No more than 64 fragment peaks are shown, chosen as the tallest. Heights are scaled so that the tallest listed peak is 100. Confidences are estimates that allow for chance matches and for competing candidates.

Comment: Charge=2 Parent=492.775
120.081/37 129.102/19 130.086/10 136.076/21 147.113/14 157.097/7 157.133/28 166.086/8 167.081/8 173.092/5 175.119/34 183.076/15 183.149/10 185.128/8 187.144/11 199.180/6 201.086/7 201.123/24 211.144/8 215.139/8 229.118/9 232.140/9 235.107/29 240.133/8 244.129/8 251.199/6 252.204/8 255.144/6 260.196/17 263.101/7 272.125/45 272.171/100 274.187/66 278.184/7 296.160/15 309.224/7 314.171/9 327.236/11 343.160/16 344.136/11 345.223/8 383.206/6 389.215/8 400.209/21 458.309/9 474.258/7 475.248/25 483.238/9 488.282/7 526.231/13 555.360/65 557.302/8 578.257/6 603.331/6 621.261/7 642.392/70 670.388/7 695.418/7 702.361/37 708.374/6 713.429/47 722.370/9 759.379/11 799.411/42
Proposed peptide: [Carbamyl]-DLASPLIGR
Estimated probability: 99%
Mods: carbamylation on the N-terminus
Calculated mass: 983.5400 Da
Intensity explained: 29%
Cleavages seen: 7 of 8
From protein: G2/mitotic-specific cyclin-B2 (CCNB2, O95067)
Taxon: Homo sapiens
Order taken from the database: D1-L2
Peak labels: y1 175.119, y2 232.140, a2 244.129, b2 272.125, y5(2+) 278.184, b3 343.160, y3 345.223, y4 458.309, y5 555.360, y6 642.392, y7-18 695.418, y7 713.429

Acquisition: Material from Homo sapiens was analysed. Sample conditions: run type: fraction series; strain: HEK293; material: cells; dose: 250 µg peptide; fraction: 01. Protein cleavage by trypsin. Fragmentation was done with HCD.